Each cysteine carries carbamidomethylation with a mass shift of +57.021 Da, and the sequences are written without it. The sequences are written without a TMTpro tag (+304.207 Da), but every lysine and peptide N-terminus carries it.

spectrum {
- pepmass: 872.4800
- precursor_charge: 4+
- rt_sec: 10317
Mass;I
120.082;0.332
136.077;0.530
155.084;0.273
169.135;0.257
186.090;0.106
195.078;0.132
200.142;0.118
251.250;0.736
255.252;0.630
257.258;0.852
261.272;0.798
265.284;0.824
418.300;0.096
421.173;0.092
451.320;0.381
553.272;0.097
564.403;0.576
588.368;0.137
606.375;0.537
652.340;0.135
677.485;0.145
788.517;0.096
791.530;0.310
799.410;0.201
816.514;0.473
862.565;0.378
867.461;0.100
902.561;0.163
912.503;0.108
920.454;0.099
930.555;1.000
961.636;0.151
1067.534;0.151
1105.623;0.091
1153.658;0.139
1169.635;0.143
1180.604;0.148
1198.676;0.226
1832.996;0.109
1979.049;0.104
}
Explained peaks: {"y1": 451.320, "b7": 1105.623, "imm(F)": 120.082, "imm(Y)": 136.077}
Shortlist:
- TVLELMNPEAQLPQVYPFAADLYQK (60%)
- LSCSDTHINGIVIMVFSTQMIRNLK via the M+1 peak (10%)
The evidence is split between these peptides.
Measured neutral mass: 3485.891 Da

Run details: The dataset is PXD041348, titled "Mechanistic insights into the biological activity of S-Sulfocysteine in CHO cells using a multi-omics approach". The sample comes from Cricetulus griseus. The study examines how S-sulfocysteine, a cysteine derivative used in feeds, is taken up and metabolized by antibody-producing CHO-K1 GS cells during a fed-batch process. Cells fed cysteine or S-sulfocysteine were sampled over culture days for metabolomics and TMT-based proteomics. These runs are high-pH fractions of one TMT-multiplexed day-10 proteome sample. The enzyme used for digestion was trypsin. Tandem mass spectra were obtained on timsTOF Pro.